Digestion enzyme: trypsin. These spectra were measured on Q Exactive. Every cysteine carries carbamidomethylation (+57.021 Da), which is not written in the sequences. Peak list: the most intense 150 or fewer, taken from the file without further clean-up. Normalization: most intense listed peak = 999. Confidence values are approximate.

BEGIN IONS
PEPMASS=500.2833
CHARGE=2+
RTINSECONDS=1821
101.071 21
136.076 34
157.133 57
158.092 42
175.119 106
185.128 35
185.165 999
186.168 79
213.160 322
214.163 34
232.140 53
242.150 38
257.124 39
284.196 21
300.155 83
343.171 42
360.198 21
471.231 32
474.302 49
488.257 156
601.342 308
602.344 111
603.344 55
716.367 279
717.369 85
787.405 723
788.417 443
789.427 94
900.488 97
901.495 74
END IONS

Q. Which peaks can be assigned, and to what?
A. y1 +R 175.119; y2 +G 232.140; y3 +Q 360.198; y4 +Q 488.257; y5 +I 601.342; y6 +D 716.367; y7 +A 787.405; y8 +L 900.488; b2 +VL 213.160; b3 +A 284.196; y1-NH3 158.092; y3-NH3 343.171; y4-NH3 471.231; a2 185.165; int LA-CO 157.133; int LA 185.128; int IQ 242.150; int QQ 257.124; int LAD 300.155; immonium Q 101.071; a2+i 186.168; b2+i 214.163; y5+i 602.344; y5+2i 603.344; y6+i 717.369; y8+i 901.495

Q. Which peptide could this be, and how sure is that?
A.
1. VLADIQQGR (confident)

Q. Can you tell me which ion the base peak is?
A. m/z 185.165 corresponds to a2, i.e. the first 2 residues (VL), charge 1+, minus CO.

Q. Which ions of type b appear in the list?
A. b2 and b3.

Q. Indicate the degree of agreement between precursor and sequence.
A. The calculated m/z equals 500.2827; accordingly, the error equals +1.2 ppm.